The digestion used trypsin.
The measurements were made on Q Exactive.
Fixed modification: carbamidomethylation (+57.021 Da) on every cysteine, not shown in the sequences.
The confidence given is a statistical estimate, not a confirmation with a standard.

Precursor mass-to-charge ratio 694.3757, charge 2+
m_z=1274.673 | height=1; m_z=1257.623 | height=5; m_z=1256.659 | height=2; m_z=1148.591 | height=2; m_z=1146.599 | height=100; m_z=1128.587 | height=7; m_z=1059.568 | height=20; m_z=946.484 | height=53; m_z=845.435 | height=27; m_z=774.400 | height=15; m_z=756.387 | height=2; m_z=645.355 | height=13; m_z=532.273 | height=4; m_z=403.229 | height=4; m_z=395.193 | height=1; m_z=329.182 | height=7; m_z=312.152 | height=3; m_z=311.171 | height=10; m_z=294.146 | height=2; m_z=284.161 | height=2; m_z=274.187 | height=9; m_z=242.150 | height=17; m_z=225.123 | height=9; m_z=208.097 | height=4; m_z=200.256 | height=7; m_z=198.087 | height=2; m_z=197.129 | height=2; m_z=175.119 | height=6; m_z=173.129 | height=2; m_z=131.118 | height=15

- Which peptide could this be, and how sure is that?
  LQSLTAELEEVR
Assignment confidence: 0.99

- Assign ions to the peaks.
  175.12 y1, 225.12 b2-17, 242.15 b2, 274.19 y2, 311.17 b3-18, 312.15 b3-17, 329.18 b3, 403.23 y3, 532.27 y4, 645.36 y5, 756.39 y6-18, 774.40 y6, 845.44 y7, 946.48 y8, 1059.57 y9, 1128.59 y10-18, 1146.60 y10, 1257.62 y11-17